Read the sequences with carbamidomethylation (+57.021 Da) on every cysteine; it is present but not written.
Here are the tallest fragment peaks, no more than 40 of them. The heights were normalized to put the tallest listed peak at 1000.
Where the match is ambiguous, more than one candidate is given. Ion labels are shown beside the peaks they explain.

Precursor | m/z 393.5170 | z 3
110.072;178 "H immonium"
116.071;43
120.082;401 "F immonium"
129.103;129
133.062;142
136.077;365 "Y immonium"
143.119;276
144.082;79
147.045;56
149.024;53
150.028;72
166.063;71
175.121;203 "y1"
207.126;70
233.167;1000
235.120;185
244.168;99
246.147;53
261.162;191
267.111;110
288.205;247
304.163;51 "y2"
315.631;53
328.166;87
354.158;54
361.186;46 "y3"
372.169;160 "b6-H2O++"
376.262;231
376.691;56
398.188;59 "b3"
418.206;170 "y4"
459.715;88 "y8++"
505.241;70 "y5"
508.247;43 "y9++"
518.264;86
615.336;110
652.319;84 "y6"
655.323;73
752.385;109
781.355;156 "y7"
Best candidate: YPHEFSGGQ[+0.9840]R (secure)
Formula: C52H71N15O17 | Bonds covered: 9 of 9 | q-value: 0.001 | Precursor neutral mass: 1177.529 Da | Order taken from the database: none

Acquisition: The protease used was trypsin. Run on Orbitrap Fusion Lumos, fragmented with HCD.